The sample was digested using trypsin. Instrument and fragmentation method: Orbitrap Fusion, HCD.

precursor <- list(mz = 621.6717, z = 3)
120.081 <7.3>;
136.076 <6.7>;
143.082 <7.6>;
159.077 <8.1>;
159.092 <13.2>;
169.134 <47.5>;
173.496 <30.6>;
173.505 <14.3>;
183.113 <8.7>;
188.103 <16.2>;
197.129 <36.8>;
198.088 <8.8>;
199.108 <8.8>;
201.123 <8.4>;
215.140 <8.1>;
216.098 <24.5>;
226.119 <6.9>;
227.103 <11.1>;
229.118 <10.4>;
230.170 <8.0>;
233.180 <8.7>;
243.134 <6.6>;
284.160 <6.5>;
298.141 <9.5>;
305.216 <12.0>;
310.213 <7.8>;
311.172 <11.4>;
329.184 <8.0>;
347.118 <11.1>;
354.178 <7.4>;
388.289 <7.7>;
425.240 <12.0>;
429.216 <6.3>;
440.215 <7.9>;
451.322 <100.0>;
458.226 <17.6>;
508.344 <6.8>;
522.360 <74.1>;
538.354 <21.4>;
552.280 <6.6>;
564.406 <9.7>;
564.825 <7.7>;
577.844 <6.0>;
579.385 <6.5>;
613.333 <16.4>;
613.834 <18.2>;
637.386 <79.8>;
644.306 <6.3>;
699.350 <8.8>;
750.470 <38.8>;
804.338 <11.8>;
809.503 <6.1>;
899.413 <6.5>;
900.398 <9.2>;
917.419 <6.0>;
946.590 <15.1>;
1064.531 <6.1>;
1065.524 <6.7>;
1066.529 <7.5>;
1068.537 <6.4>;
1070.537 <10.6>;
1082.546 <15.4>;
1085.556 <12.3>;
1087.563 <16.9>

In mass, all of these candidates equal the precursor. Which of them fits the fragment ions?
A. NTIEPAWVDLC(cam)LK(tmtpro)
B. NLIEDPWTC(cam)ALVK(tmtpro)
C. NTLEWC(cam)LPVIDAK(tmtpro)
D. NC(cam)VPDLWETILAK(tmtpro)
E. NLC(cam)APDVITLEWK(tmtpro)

(C)
Matched b and y ion counts: 5 for A, 1 for B, 11 for C, 2 for D and 1 for E.

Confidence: very strong
Annotation: 159.09 imm(W), 169.13 internal PV-CO, 188.10 a2, 197.13 internal PV, 198.09 b2-H2O, 201.12 internal ID-CO, 215.14 internal TL, 216.10 b2, 229.12 internal ID, 243.13 internal LE, 305.22 cleaved tag, 310.21 internal LPV, 311.17 b3-H2O, 329.18 b3, 347.12 internal WC(cam), 425.24 internal PVID, 429.22 internal LEW, 440.22 b4-H2O, 451.32 y1, 458.23 b4, 522.36 y2, 637.39 y3, 644.31 b5, 750.47 y4, 804.34 b6, 899.41 b7-H2O, 900.40 b7-NH3, 917.42 b7, 946.59 y6